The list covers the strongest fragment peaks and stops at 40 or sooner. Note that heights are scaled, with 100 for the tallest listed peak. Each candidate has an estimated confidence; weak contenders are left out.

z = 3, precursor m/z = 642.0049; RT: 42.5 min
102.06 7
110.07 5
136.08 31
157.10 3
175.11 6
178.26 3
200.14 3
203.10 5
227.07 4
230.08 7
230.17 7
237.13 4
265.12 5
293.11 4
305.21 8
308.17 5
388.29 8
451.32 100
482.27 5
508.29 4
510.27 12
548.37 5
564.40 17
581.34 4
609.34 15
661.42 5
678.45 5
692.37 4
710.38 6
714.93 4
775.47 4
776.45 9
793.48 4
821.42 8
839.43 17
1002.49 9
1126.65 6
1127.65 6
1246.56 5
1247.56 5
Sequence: TTGLHVTEYEDNLK(+304.21) (almost certain)
Formula: C78[13C]7H135N19[15N]2O29
Backbone bonds with an ion: 10 of 13
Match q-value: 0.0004
Protein: Electron transfer flavoprotein-ubiquinone oxidoreductase, mitochondrial (Etfdh, Q921G7)
Protein's organism: Mus musculus
Observed mass: 1922.993 Da
Residues whose order the peaks leave open: G3-H5
Explained peaks:
102.06 7 imm(E)
110.07 5 imm(H)
136.08 31 imm(Y)
157.10 3 ?
175.11 6 a2
178.26 3 ?
200.14 3 ?
203.10 5 b2
227.07 4 ?
230.08 7 int. DN
230.17 7 ?
237.13 4 int. HV
265.12 5 int. EY-28
293.11 4 int. EY
305.21 8 intact tag
308.17 5 int. GLH
388.29 8 ?
451.32 100 y1
482.27 5 a5
508.29 4 ?
510.27 12 b5
548.37 5 ?
564.40 17 y2
581.34 4 a6
609.34 15 b6
661.42 5 y3-17
678.45 5 y3
692.37 4 b7-18
710.38 6 b7
714.93 4 ?
775.47 4 ?
776.45 9 y4-17
793.48 4 y4
821.42 8 b8-18
839.43 17 b8
1002.49 9 b9
1126.65 6 ?
1127.65 6 ?
1246.56 5 b11
1247.56 5 b11 M+1

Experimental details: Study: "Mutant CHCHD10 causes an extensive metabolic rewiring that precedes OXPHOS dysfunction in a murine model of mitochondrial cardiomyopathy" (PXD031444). The material is from Mus musculus. Experimental condition: material: heart. Protease for the digest: trypsin. Acquisition: HCD on Orbitrap Fusion Lumos.